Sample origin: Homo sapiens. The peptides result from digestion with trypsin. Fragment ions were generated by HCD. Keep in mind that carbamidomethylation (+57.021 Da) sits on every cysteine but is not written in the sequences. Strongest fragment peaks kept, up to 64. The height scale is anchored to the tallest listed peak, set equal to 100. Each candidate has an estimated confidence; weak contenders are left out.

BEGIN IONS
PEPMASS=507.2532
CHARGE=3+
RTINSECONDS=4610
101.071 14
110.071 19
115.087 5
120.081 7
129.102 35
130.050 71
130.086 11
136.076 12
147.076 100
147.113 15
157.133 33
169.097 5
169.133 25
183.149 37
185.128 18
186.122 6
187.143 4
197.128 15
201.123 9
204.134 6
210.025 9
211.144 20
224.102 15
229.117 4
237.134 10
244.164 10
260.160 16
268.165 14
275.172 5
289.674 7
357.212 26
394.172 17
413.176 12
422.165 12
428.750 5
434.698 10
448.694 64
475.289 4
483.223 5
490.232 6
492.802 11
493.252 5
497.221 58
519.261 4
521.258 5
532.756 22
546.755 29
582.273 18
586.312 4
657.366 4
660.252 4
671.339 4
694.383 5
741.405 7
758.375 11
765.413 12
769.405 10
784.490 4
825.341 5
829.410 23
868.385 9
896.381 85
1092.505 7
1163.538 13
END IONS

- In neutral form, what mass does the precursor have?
  Subtract 1.00728 from the m/z and multiply the result by 3: 1518.738 Da.

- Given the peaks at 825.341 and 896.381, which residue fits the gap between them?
  Gap: 71.040 | Match: alanine (A) | Residue mass: 71.037

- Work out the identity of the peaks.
  - y1 +Q, 147.076
- y2 +L, 260.160
- y3 +P, 357.212
- b2 +VH, 237.134
- b4 +FH, 521.258
- b7 +CSG, 825.341
- b7++, 413.176
- b8 +A, 896.381
- b8++, 448.694
- b9++ +P, 497.221
- b10 +V, 1092.505
- b10++, 546.755
- b11 +A, 1163.538
- b11++, 582.273
- y1-NH3, 130.050
- a8, 868.385
- AP internal, 169.097
- PV-CO internal, 169.133
- PL-CO internal, 183.149
- PV internal, 197.128
- PL internal, 211.144
- APV internal, 268.165
- Q immonium, 101.071
- H immonium, 110.071
- F immonium, 120.081

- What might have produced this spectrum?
  VHFHCSGAPVAPLQ [confident]

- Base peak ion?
  Assignment for m/z 147.076: y1, i.e. the last residue (Q), charge 1+.